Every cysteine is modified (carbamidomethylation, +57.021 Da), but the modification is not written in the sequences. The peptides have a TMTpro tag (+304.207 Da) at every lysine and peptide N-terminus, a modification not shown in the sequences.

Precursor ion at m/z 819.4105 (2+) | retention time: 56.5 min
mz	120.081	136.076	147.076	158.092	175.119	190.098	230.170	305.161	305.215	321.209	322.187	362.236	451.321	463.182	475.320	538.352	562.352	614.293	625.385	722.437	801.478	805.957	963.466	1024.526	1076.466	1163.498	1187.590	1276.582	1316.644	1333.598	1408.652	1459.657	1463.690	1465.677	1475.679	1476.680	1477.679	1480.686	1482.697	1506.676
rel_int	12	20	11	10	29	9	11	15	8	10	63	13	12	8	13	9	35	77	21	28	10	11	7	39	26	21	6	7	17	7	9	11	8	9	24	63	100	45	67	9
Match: GLSPYSDYEFR
Match confidence: confident
Calculated mass: 1636.8058 Da; Precursor mass error: +0.4 ppm; Share of listed intensity explained: 47%; Bonds covered: 7 of 10; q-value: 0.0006; Protein match: Receptor-type tyrosine-protein phosphatase delta (Ptprd, Q64487); Protein positions: 382-392
Fragment assignments: 120.08 = F immonium, 136.08 = Y immonium, 158.09 = y1-NH3, 175.12 = y1, 305.16 = y2-NH3, 305.22 = intact tag, 322.19 = y2, 362.24 = b1, 463.18 = int(PYSD), 475.32 = b2, 562.35 = b3, 614.29 = y4, 1024.53 = b7, 1076.47 = y8, 1163.50 = y9, 1187.59 = b8, 1276.58 = y10, 1316.64 = b9, 1463.69 = b10

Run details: Species sampled: Mus musculus. The proteins had been digested by trypsin. Frag. method: HCD.